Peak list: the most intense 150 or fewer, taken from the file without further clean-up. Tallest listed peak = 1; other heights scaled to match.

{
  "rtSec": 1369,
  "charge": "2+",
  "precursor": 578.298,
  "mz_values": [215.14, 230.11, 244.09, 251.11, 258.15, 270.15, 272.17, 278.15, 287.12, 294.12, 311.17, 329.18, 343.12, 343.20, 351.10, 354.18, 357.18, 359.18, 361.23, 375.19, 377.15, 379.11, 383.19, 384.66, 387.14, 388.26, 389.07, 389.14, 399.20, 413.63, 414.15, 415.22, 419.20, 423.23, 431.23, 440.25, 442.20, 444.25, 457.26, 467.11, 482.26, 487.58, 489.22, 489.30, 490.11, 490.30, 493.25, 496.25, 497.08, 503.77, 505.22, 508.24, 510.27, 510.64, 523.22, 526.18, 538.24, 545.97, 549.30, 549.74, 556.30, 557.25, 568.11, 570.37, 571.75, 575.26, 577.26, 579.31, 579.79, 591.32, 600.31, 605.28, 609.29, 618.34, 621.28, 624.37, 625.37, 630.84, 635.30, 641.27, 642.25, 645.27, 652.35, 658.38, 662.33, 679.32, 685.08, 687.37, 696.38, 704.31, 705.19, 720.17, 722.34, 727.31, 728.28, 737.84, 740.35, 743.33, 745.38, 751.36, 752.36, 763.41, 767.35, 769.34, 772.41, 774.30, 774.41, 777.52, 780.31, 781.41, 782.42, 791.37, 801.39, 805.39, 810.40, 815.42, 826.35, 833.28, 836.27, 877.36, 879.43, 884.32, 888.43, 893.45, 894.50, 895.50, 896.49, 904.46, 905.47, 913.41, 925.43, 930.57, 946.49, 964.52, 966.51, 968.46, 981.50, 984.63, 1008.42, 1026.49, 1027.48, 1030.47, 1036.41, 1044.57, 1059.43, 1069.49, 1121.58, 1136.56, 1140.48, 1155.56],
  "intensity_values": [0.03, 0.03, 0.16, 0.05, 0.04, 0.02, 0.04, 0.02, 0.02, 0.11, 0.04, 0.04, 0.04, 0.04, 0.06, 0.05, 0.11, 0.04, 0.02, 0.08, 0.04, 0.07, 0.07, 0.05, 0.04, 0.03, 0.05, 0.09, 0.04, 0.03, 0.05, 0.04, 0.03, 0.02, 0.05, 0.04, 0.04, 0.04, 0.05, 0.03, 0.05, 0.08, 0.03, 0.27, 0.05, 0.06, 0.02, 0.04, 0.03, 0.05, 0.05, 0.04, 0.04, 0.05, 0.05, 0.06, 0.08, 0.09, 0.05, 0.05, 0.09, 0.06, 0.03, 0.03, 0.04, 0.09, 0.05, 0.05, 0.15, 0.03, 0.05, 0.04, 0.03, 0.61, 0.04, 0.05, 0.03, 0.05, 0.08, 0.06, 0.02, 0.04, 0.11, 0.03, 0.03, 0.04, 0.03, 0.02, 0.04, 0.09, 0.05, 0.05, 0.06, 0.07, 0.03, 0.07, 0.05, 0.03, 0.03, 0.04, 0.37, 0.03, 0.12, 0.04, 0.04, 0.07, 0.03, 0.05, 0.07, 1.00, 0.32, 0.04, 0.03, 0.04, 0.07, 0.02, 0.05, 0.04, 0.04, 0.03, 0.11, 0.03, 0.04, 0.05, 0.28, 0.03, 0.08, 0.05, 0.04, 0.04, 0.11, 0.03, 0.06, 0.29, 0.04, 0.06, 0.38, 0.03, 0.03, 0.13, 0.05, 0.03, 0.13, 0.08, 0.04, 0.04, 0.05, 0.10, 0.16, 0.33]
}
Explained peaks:
388.26 y(3) +QIK
489.30 y(4) +T
618.34 y(5) +E
781.41 y(6) +Y
894.50 y(7) +L
375.19 b(4)
763.41 y(6)-H2O
482.26 y(8)-H2O(2+)
244.09 b(3)-H2O
357.18 b(4)-H2O
343.20 int(TQI)
490.30 y(4) isotope
782.42 y(6) isotope
895.50 y(7) isotope
Proposed sequence: SSSLYETQIK
Match confidence: fairly high
Other contenders: none found
Molecular formula: C50H82N12O19
From protein: TIGR02452 family protein (SAMN05444388_10958, A0A1M5RYN0)
Species: Flavobacterium johnsoniae
Observed mass: 1154.581 Da

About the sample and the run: Origin (species): Flavobacterium johnsoniae. Enzyme: trypsin. Instrument of acquisition: timsTOF Pro.